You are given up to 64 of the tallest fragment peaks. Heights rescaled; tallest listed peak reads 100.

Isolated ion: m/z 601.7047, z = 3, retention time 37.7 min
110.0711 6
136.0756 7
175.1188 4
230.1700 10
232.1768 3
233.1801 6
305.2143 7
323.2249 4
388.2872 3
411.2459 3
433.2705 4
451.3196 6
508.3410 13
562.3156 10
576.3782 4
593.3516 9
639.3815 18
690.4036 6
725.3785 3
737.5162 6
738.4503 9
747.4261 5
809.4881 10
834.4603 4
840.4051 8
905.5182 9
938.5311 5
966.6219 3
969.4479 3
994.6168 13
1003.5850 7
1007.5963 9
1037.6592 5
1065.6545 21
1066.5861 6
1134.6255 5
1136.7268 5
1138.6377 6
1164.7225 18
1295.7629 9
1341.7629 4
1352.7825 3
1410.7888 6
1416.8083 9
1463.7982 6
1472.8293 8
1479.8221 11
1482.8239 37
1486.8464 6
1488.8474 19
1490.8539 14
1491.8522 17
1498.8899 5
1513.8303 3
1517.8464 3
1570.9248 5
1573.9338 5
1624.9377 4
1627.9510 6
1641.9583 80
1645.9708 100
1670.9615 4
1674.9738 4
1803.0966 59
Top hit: (+304.21)-K(+304.21)QEAVMGK(+304.21) 0.99
Calculated mass: 1802.0906 Da | Matched intensity: 30% | Bonds covered: 7 of 7 | Organism: Rattus norvegicus
Assignments: tag ion at 305.2143 | y1 at 451.3196 | y2 at 508.3410 | y3 at 639.3815 | b1 at 737.5162 | y4 at 738.4503 | y5 at 809.4881 | y6 at 938.5311 | a3 at 966.6219 | b3 at 994.6168 | a4 at 1037.6592 | b4 at 1065.6545 | y7 at 1066.5861 | a5 at 1136.7268 | b5 at 1164.7225 | b6 at 1295.7629 | b7 at 1352.7825 | prec at 1803.0966

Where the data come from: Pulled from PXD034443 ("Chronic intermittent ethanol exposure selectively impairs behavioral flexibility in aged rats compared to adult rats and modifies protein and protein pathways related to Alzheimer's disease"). The sample originates from Rattus norvegicus. The sample: material: hippocampus; time: aged (70 weeks old at start); tmt mix: ethanol gavage and water gavage rats; fraction: 11. enzyme=trypsin. The mass spectrometer was Q Exactive HF.